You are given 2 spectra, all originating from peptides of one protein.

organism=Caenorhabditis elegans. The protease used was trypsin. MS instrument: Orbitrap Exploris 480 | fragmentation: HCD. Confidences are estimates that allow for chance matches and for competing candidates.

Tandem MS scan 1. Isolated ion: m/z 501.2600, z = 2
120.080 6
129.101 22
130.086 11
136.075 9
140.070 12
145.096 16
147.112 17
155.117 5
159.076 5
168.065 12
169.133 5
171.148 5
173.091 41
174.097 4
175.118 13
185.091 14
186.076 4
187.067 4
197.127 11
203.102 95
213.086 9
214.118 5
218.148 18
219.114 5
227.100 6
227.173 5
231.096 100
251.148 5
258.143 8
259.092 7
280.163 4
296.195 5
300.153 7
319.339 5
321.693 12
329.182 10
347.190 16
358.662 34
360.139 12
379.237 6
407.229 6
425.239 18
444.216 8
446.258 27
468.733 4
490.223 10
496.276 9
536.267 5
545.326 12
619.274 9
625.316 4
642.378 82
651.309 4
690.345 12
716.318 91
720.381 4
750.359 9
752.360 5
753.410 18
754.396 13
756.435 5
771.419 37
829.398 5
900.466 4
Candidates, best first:
1. TEEPVVEAK (prob. 99%)
Peak identities: y1 at 147.112; y2 at 218.148; y3 at 347.190; y4 at 446.258; y5 at 545.326; y6 at 642.378; y6²⁺ at 321.693; y7 at 771.419; y8 at 900.466; b2 at 231.096; b3 at 360.139; y1-H2O at 129.101; y1-NH3 at 130.086; y3-H2O at 329.182; y7-H2O at 753.410; y7-NH3 at 754.396; b2-H2O at 213.086; a2 at 203.102; int(PV-CO) at 169.133; int(PV) at 197.127; int(EP) at 227.100; int(EE) at 259.092; int(PVV) at 296.195; int(VEA) at 300.153; int(EPVV) at 425.239; int(PVVEA) at 496.276

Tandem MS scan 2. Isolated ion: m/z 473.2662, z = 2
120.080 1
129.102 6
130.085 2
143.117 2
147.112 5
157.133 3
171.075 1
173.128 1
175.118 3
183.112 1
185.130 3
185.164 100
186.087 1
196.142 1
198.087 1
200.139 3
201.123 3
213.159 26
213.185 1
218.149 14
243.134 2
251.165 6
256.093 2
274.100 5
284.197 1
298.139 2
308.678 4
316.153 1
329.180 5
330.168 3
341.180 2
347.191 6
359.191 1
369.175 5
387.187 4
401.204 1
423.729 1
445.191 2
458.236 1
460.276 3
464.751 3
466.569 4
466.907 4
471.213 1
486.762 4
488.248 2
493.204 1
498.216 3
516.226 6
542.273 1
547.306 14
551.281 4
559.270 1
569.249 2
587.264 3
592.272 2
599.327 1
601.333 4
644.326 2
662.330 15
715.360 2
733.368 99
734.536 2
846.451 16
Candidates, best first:
1. VIADSLEAK (prob. 99%)
Peak identities: y1 at 147.112; y2 at 218.149; y3 at 347.191; y4 at 460.276; y5 at 547.306; y6 at 662.330; y7 at 733.368; y8 at 846.451; y8²⁺ at 423.729; b2 at 213.159; b3 at 284.197; y1-H2O at 129.102; y1-NH3 at 130.085; y2-H2O at 200.139; y2-NH3 at 201.123; y3-H2O at 329.180; y3-NH3 at 330.168; y6-H2O at 644.326; y7-H2O at 715.360; a2 at 185.164; precursor-NH3²⁺ at 464.751; int(LE) at 243.134; int(ADS-H2O) at 256.093; int(ADS) at 274.100; int(IADS) at 387.187; int(SLEA) at 401.204; int(DSLE) at 445.191

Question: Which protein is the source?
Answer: AT hook Transcription Factor family (attf-2, O17406).

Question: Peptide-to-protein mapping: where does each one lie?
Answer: VIADSLEAK (21-29), TEEPVVEAK (55-63).

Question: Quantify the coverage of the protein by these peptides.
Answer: Covered: 18 of 415 residues = 4%.